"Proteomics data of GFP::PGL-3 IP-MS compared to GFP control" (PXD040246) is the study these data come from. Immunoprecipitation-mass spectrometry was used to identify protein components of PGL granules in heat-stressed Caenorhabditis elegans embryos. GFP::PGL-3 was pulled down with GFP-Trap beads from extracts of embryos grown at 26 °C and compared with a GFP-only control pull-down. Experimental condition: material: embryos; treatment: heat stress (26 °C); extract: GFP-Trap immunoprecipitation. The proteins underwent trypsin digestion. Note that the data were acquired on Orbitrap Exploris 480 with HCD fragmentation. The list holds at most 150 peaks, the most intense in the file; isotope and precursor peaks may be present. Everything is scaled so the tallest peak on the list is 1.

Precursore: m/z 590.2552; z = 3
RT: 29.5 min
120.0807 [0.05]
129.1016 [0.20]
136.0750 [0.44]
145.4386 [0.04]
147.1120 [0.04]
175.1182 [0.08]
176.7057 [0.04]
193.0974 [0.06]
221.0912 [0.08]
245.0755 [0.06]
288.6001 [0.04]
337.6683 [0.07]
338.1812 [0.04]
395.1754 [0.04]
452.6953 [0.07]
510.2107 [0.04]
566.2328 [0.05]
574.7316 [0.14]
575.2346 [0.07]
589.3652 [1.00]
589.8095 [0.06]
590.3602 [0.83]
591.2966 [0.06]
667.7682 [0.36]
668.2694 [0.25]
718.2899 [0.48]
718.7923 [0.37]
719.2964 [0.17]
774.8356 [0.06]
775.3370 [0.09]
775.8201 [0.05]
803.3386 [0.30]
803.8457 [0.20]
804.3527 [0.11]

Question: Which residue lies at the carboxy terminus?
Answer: Arginine, written R.

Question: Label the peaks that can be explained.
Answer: 136.0750 = immonium Y | 175.1182 = y1 | 193.0974 = a2 | 221.0912 = b2 | 245.0755 = int. ED | 337.6683 = y5++ | 452.6953 = y7++ | 510.2107 = y8++ | 574.7316 = y9++ | 575.2346 = y9++ 13C | 667.7682 = y10++ | 668.2694 = y10++ 13C | 718.2899 = y11++ | 718.7923 = y11++ 13C | 719.2964 = y11++ 13C2 | 774.8356 = y12++ | 775.3370 = y12++ 13C | 803.3386 = y13++ | 803.8457 = y13++ 13C | 804.3527 = y13++ 13C2

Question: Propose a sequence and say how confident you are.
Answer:
#1 YGITWEDDDDRNNR [very high]

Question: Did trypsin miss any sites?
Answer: The number of missed sites is 1: after R11.

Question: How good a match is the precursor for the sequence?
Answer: Error in ppm: -0.6 (calculated m/z 590.2556).